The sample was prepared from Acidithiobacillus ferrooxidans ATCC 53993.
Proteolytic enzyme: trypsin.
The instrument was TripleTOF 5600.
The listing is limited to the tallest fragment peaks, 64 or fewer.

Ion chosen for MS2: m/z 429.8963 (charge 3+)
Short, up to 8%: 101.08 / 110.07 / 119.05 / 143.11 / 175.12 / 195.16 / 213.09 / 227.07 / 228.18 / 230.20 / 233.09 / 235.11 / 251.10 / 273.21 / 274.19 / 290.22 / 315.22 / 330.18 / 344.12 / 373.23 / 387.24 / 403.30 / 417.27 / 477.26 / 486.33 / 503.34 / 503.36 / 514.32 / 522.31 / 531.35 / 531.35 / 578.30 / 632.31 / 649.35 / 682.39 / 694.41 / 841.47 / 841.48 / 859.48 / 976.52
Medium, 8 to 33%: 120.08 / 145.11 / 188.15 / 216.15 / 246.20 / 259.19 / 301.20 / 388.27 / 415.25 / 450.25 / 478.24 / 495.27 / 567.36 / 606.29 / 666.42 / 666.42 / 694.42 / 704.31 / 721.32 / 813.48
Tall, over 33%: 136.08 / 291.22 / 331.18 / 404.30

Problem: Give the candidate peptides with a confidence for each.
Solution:
  (+144.10)-ADFQDYLK(+144.10) (99%)

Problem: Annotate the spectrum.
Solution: 291.22 [y(1)], 331.18 [b(2)], 404.30 [y(2)], 136.08 [Y immonium], 478.24 [b(3)], 721.32 [b(5)], 450.25 [a(3)], 120.08 [F immonium], 216.15 [b(1)], 606.29 [b(4)], 704.31 [b(5)-NH3], 567.36 [y(3)], 188.15 [a(1)], 682.39 [y(4)]

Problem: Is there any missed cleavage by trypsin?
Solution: No missed sites.

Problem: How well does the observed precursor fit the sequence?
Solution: Referenced to the computed m/z of 429.8990, the error is -6.2 ppm.

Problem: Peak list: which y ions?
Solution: y1, y2, y3 and y4.

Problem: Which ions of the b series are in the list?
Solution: b1, b2, b3, b4 and b5.